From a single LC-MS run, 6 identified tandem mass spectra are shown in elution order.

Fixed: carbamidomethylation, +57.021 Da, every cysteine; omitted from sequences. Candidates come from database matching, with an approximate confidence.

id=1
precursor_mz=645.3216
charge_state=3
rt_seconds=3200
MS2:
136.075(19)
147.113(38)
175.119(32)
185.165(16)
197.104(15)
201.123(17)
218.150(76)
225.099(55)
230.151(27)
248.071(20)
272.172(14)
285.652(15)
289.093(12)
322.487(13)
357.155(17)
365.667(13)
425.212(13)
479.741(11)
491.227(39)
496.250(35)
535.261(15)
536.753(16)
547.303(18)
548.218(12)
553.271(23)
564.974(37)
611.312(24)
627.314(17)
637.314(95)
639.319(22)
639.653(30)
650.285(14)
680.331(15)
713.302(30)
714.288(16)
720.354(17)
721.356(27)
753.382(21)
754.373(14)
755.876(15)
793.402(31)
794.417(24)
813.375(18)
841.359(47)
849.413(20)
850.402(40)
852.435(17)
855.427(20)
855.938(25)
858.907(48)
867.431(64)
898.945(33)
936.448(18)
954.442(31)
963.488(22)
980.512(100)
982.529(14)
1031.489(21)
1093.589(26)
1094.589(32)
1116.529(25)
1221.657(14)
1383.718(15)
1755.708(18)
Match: HSSLAGCQIINYRTDAK, probability 0.99
PTMs: only the fixed ones
Formula: C81H132N26O27S
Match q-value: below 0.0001
What each peak is:
147.11: y1
218.15: y2
753.38: y6
867.43: y7
980.51: y8
1093.59: y9
547.30: y9^2+
1221.66: y10
855.43: y15^2+
898.95: y16^2+
225.10: b2
425.21: b4
496.25: b5
553.27: b6
713.30: b7
357.16: b7^2+
841.36: b8
954.44: b9
858.91: b15^2+
201.12: y2-17
849.41: y7-18
850.40: y7-17
963.49: y8-17
535.26: b6-18
197.10: a2
639.32: prec-18^3+
639.65: prec-17^3+
289.09: internal CQ
136.08: immonium Y
1094.59: y9 iso1

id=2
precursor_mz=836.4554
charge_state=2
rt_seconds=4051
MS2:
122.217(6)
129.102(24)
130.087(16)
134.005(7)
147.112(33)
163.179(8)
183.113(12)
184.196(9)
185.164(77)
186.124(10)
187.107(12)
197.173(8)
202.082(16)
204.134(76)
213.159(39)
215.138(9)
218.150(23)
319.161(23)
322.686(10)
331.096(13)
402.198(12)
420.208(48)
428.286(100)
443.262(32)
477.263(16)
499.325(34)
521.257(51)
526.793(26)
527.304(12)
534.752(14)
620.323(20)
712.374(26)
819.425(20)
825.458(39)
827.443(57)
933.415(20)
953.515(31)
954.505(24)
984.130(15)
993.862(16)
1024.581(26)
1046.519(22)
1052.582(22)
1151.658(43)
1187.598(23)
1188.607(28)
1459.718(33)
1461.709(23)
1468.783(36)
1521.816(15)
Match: RPNSGSLIQVVTTDGK, probability 0.99
PTMs: none
Formula: C70H122N22O25
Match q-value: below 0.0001
Source protein: Dihydropteridine reductase (Qdpr, Q8BVI4)
What each peak is:
147.11: y1
204.13: y2
319.16: y3
420.21: y4
521.26: y5
620.32: y6
712.37: b7
825.46: b8
953.52: b9
477.26: b9^2+
1052.58: b10
526.79: b10^2+
1151.66: b11
1468.78: b14
129.10: y1-18
130.09: y1-17
186.12: y2-18
187.11: y2-17
402.20: y4-18
827.44: prec-18^2+
202.08: internal NS

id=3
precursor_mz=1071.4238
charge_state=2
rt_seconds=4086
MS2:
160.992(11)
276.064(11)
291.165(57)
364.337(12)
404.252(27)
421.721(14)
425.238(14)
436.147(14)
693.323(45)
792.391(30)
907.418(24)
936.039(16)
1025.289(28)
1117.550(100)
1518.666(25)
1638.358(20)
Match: STDCCGDNDPIDVCEIGSK, probability 0.90
PTMs: only the fixed ones
Formula: C82H132N24O37S3
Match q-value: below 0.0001
Source protein: Inorganic pyrophosphatase 2, mitochondrial (Ppa2, Q91VM9)
What each peak is:
291.17: y3
404.25: y4
693.32: y6
792.39: y7
907.42: y8
1117.55: y10
1518.67: y14
1025.29: b9
276.06: internal DC
425.24: internal PIDV

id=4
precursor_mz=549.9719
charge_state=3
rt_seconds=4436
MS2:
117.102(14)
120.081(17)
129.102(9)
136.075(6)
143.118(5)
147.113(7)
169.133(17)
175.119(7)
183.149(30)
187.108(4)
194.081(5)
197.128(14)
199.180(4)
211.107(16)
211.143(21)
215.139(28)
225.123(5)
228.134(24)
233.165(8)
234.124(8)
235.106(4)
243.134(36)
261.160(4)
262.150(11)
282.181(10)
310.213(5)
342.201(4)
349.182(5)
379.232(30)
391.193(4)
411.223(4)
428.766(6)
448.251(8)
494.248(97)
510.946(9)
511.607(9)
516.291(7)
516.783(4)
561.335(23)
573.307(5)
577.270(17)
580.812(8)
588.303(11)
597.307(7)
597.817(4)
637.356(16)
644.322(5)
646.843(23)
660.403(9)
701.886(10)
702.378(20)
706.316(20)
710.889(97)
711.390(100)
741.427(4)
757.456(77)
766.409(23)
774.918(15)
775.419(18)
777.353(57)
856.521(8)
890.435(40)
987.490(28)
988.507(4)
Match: VQFLELNMRRDVK, probability 0.99
PTMs: none
Formula: C72H122N22O20S
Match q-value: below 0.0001
Source protein: Guanine nucleotide-binding protein G(t) subunit alpha-1 (Gnat1, P20612)
What each peak is:
147.11: y1
516.29: y8^2+
580.81: y9^2+
637.36: y10^2+
710.89: y11^2+
774.92: y12^2+
228.13: b2
129.10: y1-18
701.89: y11-18^2+
702.38: y11-17^2+
766.41: y12-17^2+
211.11: b2-17
120.08: immonium F
711.39: y11^2+ iso1
775.42: y12^2+ iso1
Another precursor seems to contribute: EIVPVLVSSR, charge 2, m/z 549.83; its peaks: y1 175.12, b2 243.13, y2 262.15, b3 342.20, y3 349.18, y4 448.25, y5 561.34, y6 660.40, y7 757.46, y8 856.52

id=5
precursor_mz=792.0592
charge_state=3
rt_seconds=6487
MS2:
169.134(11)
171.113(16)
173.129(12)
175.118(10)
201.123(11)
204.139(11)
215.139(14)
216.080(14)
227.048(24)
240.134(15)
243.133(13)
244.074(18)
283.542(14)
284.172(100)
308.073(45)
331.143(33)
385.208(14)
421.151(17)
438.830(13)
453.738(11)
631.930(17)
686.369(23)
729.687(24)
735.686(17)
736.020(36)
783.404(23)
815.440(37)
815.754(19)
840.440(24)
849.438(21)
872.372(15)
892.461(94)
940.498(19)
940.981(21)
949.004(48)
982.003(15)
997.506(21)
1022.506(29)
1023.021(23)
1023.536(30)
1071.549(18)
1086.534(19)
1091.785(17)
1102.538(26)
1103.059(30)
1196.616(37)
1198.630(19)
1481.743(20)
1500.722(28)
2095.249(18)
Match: AVCM[+15.9949]LSNTTAIAEAWARLDHK, probability 0.90
PTMs: oxidation on M4
Formula: C101H164N30O32S2
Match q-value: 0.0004
What each peak is:
284.17: y2
1196.62: y10
892.46: y16^2+
949.00: y17^2+
1022.51: y18^2+
1102.54: y19^2+
171.11: b2
331.14: b3
783.40: y14-17^2+
840.44: y15-17^2+
940.50: y17-17^2+
385.21: internal AIAE

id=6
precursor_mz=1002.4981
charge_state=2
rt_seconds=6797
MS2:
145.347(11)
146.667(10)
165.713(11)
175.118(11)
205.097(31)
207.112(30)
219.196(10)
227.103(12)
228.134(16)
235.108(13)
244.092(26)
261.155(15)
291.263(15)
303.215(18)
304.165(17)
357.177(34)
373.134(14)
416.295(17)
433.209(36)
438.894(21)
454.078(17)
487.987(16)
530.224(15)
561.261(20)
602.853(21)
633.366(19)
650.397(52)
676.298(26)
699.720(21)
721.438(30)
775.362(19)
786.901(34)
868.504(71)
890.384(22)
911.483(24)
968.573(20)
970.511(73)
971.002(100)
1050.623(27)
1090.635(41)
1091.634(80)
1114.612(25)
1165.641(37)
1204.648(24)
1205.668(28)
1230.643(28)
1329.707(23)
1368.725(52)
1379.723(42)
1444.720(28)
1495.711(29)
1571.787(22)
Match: FGVEQDVDM[+15.9949]VFASFIRK, probability 0.99
PTMs: oxidation on M9
Formula: C91H138N22O27S
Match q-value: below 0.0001
Source protein: Pyruvate kinase PKM (Pkm, P52480)
What each peak is:
303.22: y2
416.30: y3
650.40: y5
721.44: y6
868.50: y7
1114.61: y9
1571.79: y13
205.10: b2
304.17: b3
433.21: b4
561.26: b5
676.30: b6
775.36: b7
890.38: b8
633.37: y5-17
1165.64: y10-64
1379.72: y12-64
357.18: internal VEQ
373.13: internal EQD

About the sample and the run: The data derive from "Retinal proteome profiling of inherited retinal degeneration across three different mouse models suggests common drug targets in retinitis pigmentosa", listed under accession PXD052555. The sample derives from Mus musculus. Sample conditions: material: retina; genotype: wild type; health: healthy; time: postnatal day 38; setting: dark rearing to postnatal day 28, then cyclic light rearing for 9 days; sex: male. Proteolysis: trypsin. Spectra from Q Exactive, fragmentation method HCD.